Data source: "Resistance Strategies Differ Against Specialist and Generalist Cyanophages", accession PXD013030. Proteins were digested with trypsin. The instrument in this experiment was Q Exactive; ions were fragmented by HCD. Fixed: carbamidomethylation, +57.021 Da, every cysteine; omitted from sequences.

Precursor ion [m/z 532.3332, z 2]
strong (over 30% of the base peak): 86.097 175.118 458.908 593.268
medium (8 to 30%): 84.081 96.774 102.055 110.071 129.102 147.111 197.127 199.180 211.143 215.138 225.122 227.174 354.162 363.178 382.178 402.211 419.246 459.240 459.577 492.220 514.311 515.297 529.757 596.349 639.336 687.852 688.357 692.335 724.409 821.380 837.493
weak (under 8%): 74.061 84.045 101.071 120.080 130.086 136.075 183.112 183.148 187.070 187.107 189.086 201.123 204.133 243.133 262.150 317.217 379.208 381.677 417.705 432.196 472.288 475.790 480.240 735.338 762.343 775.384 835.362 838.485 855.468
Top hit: LLLQHLQAK
Posterior probability: 0.98
Next best: none found
Modifications: none | Mass error: -2.9 ppm | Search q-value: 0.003 | Stretches of unproven order: H5-A8
Fragment annotation:
| m/z | ion |
|---|---|
| 147.111 | y1 +K |
| 596.349 | y5 |
| 724.409 | y6 +Q |
| 837.493 | y7 +L |
| 419.246 | y7 2+ |
| 475.790 | y8 2+ +L |
| 227.174 | b2 +LL |
| 129.102 | y1-H2O |
| 130.086 | y1-NH3 |
| 201.123 | y2-NH3 |
| 199.180 | a2 |
| 379.208 | internal LQH |
| 84.045 | immonium Q-NH3 |
| 84.081 | immonium K-NH3 |
| 86.097 | immonium L/I |
| 101.071 | immonium Q |
| 110.071 | immonium H |